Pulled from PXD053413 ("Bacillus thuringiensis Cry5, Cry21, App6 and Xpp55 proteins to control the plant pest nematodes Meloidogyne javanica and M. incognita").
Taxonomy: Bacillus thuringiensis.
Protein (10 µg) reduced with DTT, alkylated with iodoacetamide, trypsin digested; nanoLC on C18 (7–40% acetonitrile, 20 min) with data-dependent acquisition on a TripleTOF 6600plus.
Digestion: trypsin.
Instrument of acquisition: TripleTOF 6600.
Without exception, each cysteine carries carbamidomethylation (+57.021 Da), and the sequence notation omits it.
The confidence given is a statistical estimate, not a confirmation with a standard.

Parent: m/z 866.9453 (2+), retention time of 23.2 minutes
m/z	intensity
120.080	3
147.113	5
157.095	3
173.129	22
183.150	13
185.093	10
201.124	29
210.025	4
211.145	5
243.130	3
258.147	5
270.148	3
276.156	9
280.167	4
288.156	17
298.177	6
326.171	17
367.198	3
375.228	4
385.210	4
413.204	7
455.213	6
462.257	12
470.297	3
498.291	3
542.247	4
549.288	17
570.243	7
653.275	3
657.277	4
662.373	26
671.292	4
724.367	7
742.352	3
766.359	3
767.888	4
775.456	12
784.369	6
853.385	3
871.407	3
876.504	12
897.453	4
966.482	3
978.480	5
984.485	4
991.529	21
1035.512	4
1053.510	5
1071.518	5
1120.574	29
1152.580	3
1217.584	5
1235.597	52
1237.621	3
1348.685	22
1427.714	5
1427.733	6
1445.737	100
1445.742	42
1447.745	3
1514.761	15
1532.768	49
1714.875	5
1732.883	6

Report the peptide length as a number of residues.
16 residues.

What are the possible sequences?
- SLSPLDEDTILSSVEK, probability 99%

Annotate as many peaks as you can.
147.113: y1+, 276.156: y2+, 375.228: y3+, 462.257: y4+, 549.288: y5+, 662.373: y6+, 775.456: y7+, 876.504: y8+, 991.529: y9+, 1120.574: y10+, 1235.597: y11+, 1348.685: y12+, 1445.737: y13+, 1532.768: y14+, 201.124: b2+, 288.156: b3+, 385.210: b4+, 498.291: b5+, 742.352: b7+, 1071.518: b10+, 258.147: y2-H2O+, 1217.584: y11-H2O+, 1427.733: y13-H2O+, 1514.761: y14-H2O+, 270.148: b3-H2O+, 367.198: b4-H2O+, 1053.510: b10-H2O+, 173.129: a2+, 470.297: a5+, 1732.883: precursor+, 183.150: int(PL-CO), 185.093: int(SP), 211.145: int(PL), 280.167: int(LSP-H2O), 298.177: int(LSP), 326.171: int(PLD), 413.204: int(SPLD), 455.213: int(PLDE), 570.243: int(PLDED), 671.292: int(PLDEDT)

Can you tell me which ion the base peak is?
It is y13+ at m/z 1445.737: the last 13 residues (PLDEDTILSSVEK), charge 1+.

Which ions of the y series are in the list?
y1, y2, y3, y4, y5, y6, y7, y8, y9, y10, y11, y12, y13 and y14.